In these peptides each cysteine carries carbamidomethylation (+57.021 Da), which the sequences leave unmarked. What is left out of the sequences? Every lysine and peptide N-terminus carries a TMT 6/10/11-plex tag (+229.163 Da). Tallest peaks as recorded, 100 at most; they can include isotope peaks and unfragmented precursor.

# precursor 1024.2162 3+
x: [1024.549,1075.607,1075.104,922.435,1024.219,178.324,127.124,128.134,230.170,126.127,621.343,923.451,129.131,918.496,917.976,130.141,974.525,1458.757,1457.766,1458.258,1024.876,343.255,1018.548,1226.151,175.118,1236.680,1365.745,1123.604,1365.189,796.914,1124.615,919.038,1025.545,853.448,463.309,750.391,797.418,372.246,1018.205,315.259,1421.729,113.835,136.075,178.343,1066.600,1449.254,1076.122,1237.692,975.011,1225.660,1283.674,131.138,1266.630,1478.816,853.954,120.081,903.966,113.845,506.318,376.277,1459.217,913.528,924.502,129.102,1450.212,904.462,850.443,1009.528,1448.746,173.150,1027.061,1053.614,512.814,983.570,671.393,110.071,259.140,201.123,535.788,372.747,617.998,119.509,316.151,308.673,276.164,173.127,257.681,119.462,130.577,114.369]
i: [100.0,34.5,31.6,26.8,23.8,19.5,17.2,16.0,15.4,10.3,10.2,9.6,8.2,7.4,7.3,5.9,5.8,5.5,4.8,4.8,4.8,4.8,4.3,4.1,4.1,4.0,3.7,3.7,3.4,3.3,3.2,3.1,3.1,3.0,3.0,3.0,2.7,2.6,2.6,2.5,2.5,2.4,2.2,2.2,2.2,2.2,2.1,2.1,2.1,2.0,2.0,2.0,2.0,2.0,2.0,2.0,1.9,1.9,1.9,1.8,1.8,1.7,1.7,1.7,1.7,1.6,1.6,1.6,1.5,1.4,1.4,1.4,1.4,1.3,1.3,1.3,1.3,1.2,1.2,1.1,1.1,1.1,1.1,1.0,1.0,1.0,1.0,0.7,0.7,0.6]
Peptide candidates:
1) LYDEGDPSEKLELVTGTNVYITR, 0.99
PTMs: only the fixed ones | Chemical formula: C131[13C]8H222N30[15N]2O45 | Calculated monoisotopic mass: 3069.6276 Da | Error: -0.3 ppm | Taxon: Homo sapiens | Neutral mass: 3069.627 Da | Residues the ladder does not order: G5-D6, P7-K10, V14-I21
Peak assignments: y_17^2 13C 1075.607 | y_17^2 1075.104 | b_6 922.435 | parent^3 1024.219 | reporter 127.124 | reporter 128.134 | intact tag 230.170 | reporter 126.127 | b_3 621.343 | reporter 129.131 | b_12^2 917.976 | reporter 130.141 | b_13^2 974.525 | b_1 343.255 | parent-H2O^3 13C 1018.548 | y_20^2 13C 1226.151 | y_1 175.118 | y_11 1236.680 | y_12 1365.745 | y_10 1123.604 | b_10^2 796.914 | y_10 13C 1124.615 | b_11^2 853.448 | b_4 750.391 | b_10^2 13C 797.418 | parent-H2O^3 1018.205 | a_1 315.259 | Imm-Y 136.075 | y_17-NH3^2 1066.600 | b_22^2 13C 1449.254 | y_11 13C 1237.692 | y_20^2 1225.660 | reporter 131.138 | y_13 1478.816 | b_11^2 13C 853.954 | b_2 506.318 | b_22^2 1448.746 | internal PSEK 671.393 | y_2-NH3 259.140 | internal VT 201.123 | y_2 276.164 | internal VT-CO 173.127

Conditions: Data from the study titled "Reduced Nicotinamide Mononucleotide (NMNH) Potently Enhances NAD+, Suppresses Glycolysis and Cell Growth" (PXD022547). The origin of the sample is Homo sapiens. Experimental condition: material: cultured cells. The proteins underwent trypsin digestion. Instrument and fragmentation method: Orbitrap Fusion Lumos, HCD.